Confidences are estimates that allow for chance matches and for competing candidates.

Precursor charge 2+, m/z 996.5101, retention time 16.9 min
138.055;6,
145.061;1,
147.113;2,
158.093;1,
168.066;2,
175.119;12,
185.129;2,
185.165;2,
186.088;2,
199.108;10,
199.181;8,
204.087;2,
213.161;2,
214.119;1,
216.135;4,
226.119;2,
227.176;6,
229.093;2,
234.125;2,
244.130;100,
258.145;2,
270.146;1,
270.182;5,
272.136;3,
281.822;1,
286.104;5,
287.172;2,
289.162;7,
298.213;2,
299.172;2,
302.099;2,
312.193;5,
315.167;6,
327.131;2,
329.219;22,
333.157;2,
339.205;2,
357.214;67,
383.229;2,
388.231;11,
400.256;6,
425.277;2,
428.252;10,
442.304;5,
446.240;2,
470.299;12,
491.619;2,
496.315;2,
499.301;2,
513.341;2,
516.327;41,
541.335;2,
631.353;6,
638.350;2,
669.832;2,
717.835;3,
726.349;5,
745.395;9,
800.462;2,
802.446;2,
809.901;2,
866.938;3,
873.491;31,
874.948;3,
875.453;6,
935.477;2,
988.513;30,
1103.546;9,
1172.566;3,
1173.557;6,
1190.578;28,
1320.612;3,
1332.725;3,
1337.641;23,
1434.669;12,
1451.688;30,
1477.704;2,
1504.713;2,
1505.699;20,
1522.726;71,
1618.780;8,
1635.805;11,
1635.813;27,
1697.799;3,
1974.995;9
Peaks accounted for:
175.119,y1 +R
289.162,y2 +N
388.231,y3 +V
516.327,y4 +K
631.353,y5 +D
745.395,y6 +N
873.491,y7 +K
988.513,y8 +D
1103.546,y9 +D
1190.578,y10 +S
1337.641,y11 +F
1451.688,y12 +N
726.349,y12(2+)
1522.726,y13 +A
1635.805,y14 +I
874.948,y15(2+) +I
145.061,b2 +SG
244.130,b3 +V
357.214,b4 +I
470.299,b5 +I
541.335,b6 +A
802.446,b8 +NF
158.093,y1-NH3
272.136,y2-NH3
499.301,y4-NH3
1172.566,y10-H2O
1173.557,y10-NH3
1320.612,y11-NH3
1434.669,y12-NH3
717.835,y12-NH3(2+)
1504.713,y13-H2O
1505.699,y13-NH3
1618.780,y14-NH3
809.901,y14-NH3(2+)
226.119,b3-H2O
339.205,b4-H2O
638.350,b7-NH3
216.135,a3
329.219,a4
442.304,a5
513.341,a6
185.129,internal IA
185.165,internal VI-CO
186.088,internal AN
199.181,internal II-CO
213.161,internal VI
214.119,internal VN
227.176,internal II
270.182,internal GVI
298.213,internal IIA
299.172,internal IAN
333.157,internal ANF
446.240,internal IANF
Proposed sequence: SGVIIANFSDDKNDKVNR
Confidence: 0.99
Not ruled out: none
Formula: C84H138N26O30 | Theoretical neutral mass: 1991.0072 Da | Cleavages seen: 16 of 17 | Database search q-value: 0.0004 | Order taken from the database: S1-G2

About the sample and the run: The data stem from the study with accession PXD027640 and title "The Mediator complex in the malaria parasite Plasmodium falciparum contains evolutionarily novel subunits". This one is from Plasmodium falciparum 3D7. Recorded for this sample: strain: 3D7; genotype: PfMed31 HA-tagged; treatment: bait: PfMed31-HA. The protease used was trypsin. The data come from Q Exactive.